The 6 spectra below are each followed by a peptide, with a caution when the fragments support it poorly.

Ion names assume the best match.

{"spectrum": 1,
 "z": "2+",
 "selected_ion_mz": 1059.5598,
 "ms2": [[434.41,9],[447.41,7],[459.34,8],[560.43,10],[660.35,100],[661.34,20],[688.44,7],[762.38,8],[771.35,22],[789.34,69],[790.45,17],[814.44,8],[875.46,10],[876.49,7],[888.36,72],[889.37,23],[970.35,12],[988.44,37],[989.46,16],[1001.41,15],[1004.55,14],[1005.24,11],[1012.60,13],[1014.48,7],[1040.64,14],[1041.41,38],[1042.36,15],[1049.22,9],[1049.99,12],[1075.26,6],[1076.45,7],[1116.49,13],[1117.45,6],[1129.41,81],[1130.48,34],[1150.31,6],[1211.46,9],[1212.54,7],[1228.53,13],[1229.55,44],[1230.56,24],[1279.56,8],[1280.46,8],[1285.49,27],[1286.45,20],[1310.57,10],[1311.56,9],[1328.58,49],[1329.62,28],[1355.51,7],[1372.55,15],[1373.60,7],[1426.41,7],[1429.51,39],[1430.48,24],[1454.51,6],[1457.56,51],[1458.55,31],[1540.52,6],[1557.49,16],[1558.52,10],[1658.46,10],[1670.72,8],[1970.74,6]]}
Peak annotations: none made
Peptide: unassigned

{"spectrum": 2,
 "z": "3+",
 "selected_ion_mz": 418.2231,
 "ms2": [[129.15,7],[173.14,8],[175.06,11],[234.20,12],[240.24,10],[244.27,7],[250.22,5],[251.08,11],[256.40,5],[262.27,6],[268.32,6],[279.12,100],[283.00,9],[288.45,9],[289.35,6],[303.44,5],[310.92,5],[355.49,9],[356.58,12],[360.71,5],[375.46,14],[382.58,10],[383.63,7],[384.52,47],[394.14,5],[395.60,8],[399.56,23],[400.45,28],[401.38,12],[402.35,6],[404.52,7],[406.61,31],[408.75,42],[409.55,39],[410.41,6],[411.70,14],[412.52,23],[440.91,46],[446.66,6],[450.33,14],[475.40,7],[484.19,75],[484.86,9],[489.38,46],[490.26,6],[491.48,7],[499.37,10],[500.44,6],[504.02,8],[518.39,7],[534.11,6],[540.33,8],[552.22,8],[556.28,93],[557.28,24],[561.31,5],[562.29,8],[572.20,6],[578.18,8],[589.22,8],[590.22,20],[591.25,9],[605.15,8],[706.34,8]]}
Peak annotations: y10+++ or y6-H2O++ = 375.46 | y6++ = 384.52 | y7++ = 440.91 | y8++ = 484.19 | y10++ = 562.29
Peptide: EGVSLEEPHKK
Est. probability: 0.65

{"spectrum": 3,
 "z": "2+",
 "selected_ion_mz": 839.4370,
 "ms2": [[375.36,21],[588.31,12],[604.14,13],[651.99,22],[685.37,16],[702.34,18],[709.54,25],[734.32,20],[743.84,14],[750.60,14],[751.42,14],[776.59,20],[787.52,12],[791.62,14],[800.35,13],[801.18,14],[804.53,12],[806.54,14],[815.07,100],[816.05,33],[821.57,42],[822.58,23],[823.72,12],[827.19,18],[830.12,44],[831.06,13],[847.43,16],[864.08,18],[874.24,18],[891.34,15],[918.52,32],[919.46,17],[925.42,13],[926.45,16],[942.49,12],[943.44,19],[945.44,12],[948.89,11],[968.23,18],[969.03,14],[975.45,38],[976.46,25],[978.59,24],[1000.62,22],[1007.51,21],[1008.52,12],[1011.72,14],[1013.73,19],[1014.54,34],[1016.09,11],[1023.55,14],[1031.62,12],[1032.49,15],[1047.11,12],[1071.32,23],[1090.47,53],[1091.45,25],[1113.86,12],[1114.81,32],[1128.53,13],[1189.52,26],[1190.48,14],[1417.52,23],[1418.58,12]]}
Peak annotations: none made
Peptide: unidentified

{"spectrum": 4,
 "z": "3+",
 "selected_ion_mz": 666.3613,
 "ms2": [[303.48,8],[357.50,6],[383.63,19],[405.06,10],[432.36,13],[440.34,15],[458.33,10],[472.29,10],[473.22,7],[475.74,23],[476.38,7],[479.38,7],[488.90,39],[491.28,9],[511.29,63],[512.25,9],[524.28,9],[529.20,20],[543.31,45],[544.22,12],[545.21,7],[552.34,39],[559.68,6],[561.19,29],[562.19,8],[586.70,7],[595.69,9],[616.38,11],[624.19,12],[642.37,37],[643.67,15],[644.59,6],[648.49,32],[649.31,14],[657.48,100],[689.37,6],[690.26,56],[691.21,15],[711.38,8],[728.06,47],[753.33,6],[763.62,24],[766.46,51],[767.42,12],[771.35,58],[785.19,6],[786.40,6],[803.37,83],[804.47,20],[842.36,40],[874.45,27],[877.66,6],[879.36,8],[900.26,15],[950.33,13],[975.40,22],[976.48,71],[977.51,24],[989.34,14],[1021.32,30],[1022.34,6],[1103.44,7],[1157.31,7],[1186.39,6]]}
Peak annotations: none made
Peptide: not identified

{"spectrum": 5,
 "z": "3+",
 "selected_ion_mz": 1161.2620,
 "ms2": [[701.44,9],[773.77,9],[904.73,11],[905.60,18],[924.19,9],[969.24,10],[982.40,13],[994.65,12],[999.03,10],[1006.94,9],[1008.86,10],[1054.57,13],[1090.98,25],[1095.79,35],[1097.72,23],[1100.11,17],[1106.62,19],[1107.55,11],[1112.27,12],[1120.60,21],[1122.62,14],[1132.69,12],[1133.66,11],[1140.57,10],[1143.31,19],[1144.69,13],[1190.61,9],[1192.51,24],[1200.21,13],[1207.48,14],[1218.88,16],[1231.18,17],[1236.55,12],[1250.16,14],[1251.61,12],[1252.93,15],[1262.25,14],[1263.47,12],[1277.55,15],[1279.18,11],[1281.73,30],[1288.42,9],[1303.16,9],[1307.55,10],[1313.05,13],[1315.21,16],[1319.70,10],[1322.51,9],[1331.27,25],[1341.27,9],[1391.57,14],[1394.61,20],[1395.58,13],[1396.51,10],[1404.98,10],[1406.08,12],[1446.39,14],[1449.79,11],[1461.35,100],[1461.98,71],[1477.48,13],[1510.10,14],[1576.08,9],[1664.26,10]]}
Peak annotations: none made
Peptide: unknown

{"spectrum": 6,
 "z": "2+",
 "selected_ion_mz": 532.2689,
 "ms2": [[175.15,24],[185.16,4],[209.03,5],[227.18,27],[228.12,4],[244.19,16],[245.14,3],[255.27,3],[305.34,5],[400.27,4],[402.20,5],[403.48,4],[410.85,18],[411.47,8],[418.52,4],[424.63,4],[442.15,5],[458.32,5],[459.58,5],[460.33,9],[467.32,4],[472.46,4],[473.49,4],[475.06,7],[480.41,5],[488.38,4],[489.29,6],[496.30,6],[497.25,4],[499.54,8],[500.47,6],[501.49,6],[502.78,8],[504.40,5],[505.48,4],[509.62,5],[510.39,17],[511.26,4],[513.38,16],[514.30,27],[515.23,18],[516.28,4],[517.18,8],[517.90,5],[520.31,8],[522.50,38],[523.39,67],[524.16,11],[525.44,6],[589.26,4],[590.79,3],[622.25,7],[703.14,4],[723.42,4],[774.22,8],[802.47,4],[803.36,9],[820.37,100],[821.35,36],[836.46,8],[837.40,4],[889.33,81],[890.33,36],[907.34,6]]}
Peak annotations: y1+ = 175.15 | b2-NH3+ = 227.18 | b2+ = 244.19 | y7++ = 410.85 | b4+ = 442.15 | y4+ = 475.06 | prec-H2O++ = 523.39 | b5+ = 589.26 | y5+ = 622.25 | y6+ = 723.42 | b7+ = 774.22 | y7-NH3+ = 803.36 | y7+ = 820.37 | y7+ 13C = 821.35 | b8+ = 889.33 | b8+ 13C = 890.33
Peptide: SRPTFNADR
Est. probability: 0.99

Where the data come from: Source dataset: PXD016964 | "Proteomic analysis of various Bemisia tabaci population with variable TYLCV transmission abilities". Sample species: Bemisia tabaci. Recorded for this sample: material: whole adult insects; medium: cotton seedlings. The proteins had been digested by trypsin. Data acquired on LTQ Orbitrap Velos. Fragment tolerance: 0.5 m/z.